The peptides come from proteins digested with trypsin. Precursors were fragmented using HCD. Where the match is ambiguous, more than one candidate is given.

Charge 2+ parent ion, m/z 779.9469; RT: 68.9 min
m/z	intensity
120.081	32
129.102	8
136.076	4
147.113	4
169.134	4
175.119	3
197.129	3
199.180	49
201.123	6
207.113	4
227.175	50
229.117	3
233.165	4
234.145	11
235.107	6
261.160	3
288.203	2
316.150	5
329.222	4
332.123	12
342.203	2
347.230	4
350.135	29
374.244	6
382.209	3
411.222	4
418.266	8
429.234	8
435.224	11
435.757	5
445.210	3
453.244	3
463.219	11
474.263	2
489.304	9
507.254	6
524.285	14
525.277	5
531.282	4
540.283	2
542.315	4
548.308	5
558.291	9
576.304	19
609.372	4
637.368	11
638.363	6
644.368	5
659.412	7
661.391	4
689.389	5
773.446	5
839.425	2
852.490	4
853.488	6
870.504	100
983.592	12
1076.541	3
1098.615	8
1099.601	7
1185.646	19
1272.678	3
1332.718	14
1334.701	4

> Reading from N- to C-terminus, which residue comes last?
It is lysine (K).

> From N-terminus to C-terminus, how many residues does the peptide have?
15 residues.

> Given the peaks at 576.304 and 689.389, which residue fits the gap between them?
Peak-to-peak difference 113.085; matches leucine or isoleucine (L/I), residue mass 113.084.

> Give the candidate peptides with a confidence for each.
LLFSDIPNGLAAISK [firm]

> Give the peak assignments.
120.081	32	imm. F
129.102	8	y1-H2O+
136.076	4	none
147.113	4	y1+
169.134	4	none
175.119	3	none
197.129	3	none
199.180	49	a2+
201.123	6	internal IS
207.113	4	internal FS-CO
227.175	50	b2+
229.117	3	internal DI
233.165	4	internal LF-CO
234.145	11	y2+
235.107	6	internal FS
261.160	3	internal LF
288.203	2	none
316.150	5	internal SDI
329.222	4	y3-H2O+
332.123	12	internal FSD-H2O
342.203	2	none
347.230	4	y3+
350.135	29	internal FSD
374.244	6	b3+
382.209	3	internal IPNG
411.222	4	none
418.266	8	y4+
429.234	8	none
435.224	11	none
435.757	5	y9++
445.210	3	none
453.244	3	internal PNGLA
463.219	11	internal LFSD
474.263	2	none
489.304	9	y5+
507.254	6	none
524.285	14	internal PNGLAA
525.277	5	none
531.282	4	none
540.283	2	none
542.315	4	none
548.308	5	a5+
558.291	9	b5-H2O+
576.304	19	b5+
609.372	4	none
637.368	11	none
638.363	6	none
644.368	5	none
659.412	7	y7+
661.391	4	a6+
689.389	5	b6+
773.446	5	y8+
839.425	2	none
852.490	4	y9-H2O+
853.488	6	y9-NH3+
870.504	100	y9+
983.592	12	y10+
1076.541	3	none
1098.615	8	y11+
1099.601	7	none
1185.646	19	y12+
1272.678	3	none
1332.718	14	y13+
1334.701	4	none